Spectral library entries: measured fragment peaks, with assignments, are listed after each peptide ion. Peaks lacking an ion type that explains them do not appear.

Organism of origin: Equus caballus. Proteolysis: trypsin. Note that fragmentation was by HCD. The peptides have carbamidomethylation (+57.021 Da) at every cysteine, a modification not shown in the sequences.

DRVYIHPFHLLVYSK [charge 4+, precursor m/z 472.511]
234.145 90 y2+
382.188 36 internal HPF
392.708 62 b6++
397.208 59 y3+
514.771 35 b8++
583.299 100 b9++
619.353 57 a5+
647.352 89 b5+
784.410 80 b6+
Est. probability: 0.99

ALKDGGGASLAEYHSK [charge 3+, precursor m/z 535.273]
157.134 50 a2+
173.092 8 internal AE-CO
173.129 41 internal SL-CO
185.128 20 b2+
201.087 10 internal AE
201.124 8 internal SL
225.098 27 internal HS
234.145 31 y2+
242.185 6 internal LK
243.108 10 internal GGGA
273.134 8 internal YH-CO
287.098 10 internal DGGG
301.129 36 internal YH
353.192 19 y3-H2O+
367.676 8 y6++
371.203 43 y3+
379.198 6 b9++
388.163 8 internal YHS
412.162 9 internal EYH-H2O
428.248 8 b4+
430.171 12 internal EYH
501.207 16 internal AEYH
517.200 7 internal EYHS
599.314 17 b7+
646.292 8 y13++
663.310 35 y5+
670.350 16 b8+
701.333 7 y14-H2O++
710.342 11 y14++
716.336 10 y6-H2O+
734.347 100 y6+
739.373 23 b9-H2O+
757.382 35 b9+
847.425 16 y7+
934.461 11 y8+
Est. probability: 0.99